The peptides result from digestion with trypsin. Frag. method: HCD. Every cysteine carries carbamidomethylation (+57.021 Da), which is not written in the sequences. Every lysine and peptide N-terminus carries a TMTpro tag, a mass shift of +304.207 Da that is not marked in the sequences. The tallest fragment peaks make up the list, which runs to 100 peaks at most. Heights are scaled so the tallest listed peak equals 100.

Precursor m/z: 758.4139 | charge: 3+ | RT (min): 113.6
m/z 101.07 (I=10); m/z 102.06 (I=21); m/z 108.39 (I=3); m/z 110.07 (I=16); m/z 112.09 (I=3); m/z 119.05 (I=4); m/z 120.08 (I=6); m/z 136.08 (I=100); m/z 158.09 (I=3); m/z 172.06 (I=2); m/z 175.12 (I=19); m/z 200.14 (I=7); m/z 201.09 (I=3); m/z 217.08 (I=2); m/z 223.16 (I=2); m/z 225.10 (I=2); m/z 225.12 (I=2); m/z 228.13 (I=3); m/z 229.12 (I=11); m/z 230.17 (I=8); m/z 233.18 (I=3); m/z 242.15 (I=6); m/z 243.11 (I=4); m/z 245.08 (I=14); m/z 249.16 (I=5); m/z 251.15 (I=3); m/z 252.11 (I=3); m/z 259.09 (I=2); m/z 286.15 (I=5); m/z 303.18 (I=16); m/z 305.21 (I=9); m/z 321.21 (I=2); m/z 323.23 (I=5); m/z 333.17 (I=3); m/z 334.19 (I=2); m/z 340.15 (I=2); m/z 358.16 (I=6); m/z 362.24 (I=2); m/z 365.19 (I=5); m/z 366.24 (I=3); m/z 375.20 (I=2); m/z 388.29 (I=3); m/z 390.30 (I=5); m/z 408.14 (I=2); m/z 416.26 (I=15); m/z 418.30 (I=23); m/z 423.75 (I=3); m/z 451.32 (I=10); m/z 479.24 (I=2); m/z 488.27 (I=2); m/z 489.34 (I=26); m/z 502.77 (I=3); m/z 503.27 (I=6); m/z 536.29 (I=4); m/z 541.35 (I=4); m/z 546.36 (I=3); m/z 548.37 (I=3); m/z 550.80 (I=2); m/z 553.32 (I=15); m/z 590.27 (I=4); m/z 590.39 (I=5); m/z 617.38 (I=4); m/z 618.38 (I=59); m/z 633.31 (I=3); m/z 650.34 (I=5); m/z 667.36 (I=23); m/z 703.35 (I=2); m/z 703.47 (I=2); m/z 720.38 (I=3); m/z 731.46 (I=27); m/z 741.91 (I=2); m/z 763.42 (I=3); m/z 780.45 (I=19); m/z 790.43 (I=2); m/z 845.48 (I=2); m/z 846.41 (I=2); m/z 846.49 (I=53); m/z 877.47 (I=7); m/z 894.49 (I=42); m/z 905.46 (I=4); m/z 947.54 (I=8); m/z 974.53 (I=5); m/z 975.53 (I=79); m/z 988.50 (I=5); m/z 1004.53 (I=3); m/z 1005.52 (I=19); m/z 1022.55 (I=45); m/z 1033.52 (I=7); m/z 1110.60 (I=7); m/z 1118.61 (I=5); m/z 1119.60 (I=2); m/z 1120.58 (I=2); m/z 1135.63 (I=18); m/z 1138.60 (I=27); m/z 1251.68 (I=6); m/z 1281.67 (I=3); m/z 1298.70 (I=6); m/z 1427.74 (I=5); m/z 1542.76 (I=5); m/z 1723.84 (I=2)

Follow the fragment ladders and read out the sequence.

Precursor m/z 758.4139, charge 3+, neutral mass 2272.220 Da.

Reading the y ions from the C-terminus, with water plus a proton (19.018) as the start:
y1 175.12: +156.10 = R
y2 303.18: +128.06 = Q
y3 416.26: +113.08 = L/I
y4 553.32: +137.06 = H
y5 667.36: +114.04 = N
y6 780.45: +113.09 = L/I
y7 894.49: +114.04 = N
y8 1022.55: +128.06 = Q
y9 1135.63: +113.08 = L/I
y10 1298.70: +163.07 = Y
y11 1427.74: +129.04 = E
y12 1542.76: +115.02 = D
Spacing between the final y ion and MH+: 730.47 = a stretch that the mass alone does not identify

b ladder as read from the N-terminus, with a proton (1.007) as the base:
b1 418.30: +417.29 = L/I with the terminal +304.21
b2 489.34: +71.04 = A
b3 618.38: +129.04 = E
b4 731.46: +113.08 = L/I
b5 846.49: +115.03 = D
b6 975.53: +129.04 = E
b7 1138.60: +163.07 = Y
b8 1251.68: +113.08 = L/I

The peptide assignment is LAELDEYLQNLNHIQR, for which the calculated mass is 2272.214 Da. Caveat: nothing in these steps tells L from I.

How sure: confident, 99%
Explained peaks:
101.07 Imm-Q
102.06 Imm-E
110.07 Imm-H
112.09 Imm-R-NH3
136.08 Imm-Y
158.09 y1-NH3
175.12 y1
200.14 internal NL-CO
201.09 internal AE
217.08 internal DE-CO
223.16 internal HI-CO
228.13 internal NL
229.12 internal LD
242.15 internal LQ
243.11 internal QN
245.08 internal DE
251.15 internal HI
252.11 internal NH
286.15 y2-NH3
303.18 y2
305.21 whole tag
334.19 y5^2+
340.15 internal ELD-H2O
358.16 internal ELD
365.19 internal LNH
390.30 a1
408.14 internal DEY
416.26 y3
418.30 b1
479.24 internal NLNH
489.34 b2
503.27 y8-NH3^2+
536.29 y4-NH3
553.32 y4
590.39 a3
618.38 b3
650.34 y5-NH3
667.36 y5
703.47 a4
731.46 b4
763.42 y6-NH3
780.45 y6
846.49 b5
877.47 y7-NH3
894.49 y7
947.54 a6
975.53 b6
1005.52 y8-NH3
1022.55 y8
1110.60 a7
1118.61 y9-NH3
1120.58 b7-H2O
1135.63 y9
1138.60 b7
1251.68 b8
1281.67 y10-NH3
1298.70 y10
1427.74 y11
1542.76 y12